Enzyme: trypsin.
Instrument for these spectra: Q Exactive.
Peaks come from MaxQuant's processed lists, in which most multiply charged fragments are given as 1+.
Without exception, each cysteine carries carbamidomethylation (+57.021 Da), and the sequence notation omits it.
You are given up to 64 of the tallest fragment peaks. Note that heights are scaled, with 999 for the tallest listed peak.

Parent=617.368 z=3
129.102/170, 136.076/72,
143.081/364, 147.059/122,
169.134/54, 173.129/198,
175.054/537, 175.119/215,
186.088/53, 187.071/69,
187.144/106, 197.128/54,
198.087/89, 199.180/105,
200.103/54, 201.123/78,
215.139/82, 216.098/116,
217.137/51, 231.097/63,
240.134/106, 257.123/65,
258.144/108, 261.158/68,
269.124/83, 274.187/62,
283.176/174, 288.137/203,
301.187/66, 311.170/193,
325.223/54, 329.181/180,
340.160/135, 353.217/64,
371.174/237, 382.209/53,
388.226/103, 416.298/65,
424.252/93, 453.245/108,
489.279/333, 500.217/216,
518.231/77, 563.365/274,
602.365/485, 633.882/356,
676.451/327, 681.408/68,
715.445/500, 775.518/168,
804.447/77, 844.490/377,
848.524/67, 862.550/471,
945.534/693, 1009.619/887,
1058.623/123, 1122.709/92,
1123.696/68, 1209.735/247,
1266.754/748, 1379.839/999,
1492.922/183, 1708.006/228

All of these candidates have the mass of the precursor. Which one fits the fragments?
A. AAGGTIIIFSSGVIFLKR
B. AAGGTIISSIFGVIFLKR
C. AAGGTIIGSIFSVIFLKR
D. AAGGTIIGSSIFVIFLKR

Which one? C, AAGGTIIGSIFSVIFLKR. The number of matched b and y ions is 14 for A, 13 for B, 17 for C and 15 for D.

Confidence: 99%
Peak labels: y12 (1379.839), y8 (1009.619), y11 (1266.754), y7 (862.550), b2 (143.081), y11^2+ (633.882), y5 (676.451), y4 (563.365), y10 (1209.735), y16 (1708.006), y1 (175.119), int SI-CO (173.129), y13 (1492.922), int GGTI (329.181), y6 (775.518), b5-H2O (340.160), int GGT (216.098), int IGS (258.144), b6-H2O (453.245), int TI-CO (187.144), int IGS-H2O (240.134), y9 (1122.709), int GGT-H2O (198.087), int TI (215.139), int SI (201.123), int IF (261.158), y3 (416.298), b4 (257.123), int TI-H2O (197.128), b3 (200.103), int AGG (186.088)